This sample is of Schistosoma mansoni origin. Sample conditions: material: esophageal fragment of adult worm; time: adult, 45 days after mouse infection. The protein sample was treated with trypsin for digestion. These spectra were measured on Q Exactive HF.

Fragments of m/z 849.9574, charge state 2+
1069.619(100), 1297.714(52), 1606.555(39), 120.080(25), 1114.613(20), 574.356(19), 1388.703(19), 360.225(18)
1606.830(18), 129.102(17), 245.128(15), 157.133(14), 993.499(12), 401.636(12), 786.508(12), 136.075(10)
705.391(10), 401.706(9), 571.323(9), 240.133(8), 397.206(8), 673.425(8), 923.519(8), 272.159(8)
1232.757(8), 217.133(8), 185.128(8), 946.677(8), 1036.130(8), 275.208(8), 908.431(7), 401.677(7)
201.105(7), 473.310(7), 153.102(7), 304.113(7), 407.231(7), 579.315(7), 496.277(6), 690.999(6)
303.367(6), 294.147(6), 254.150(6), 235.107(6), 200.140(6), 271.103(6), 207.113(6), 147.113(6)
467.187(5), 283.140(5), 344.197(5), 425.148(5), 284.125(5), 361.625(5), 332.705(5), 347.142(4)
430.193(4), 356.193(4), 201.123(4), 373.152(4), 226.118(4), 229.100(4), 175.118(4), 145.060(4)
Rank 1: GSIGSPMPGELVTINVK (99%)
Mods: none; Calculated mass: 1697.9022 Da; Precursor error: -1.2 ppm; Explained intensity: 39%; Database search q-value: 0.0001; Precursor neutral mass: 1697.900 Da; Order taken from the database: G1-S2, I3-S5, P6-M7, P8-E10, N15-V16
Identified fragments: 147.113 y1, 360.225 y3, 473.310 y4, 574.356 y5, 673.425 y6, 786.508 y7, 1069.619 y10, 1297.714 y12, 145.060 b2, 129.102 y1-H2O, 240.133 b3-H2O, 284.125 PGE internal, 373.152 GSPM internal, 397.206 PGEL internal, 496.277 PGELV internal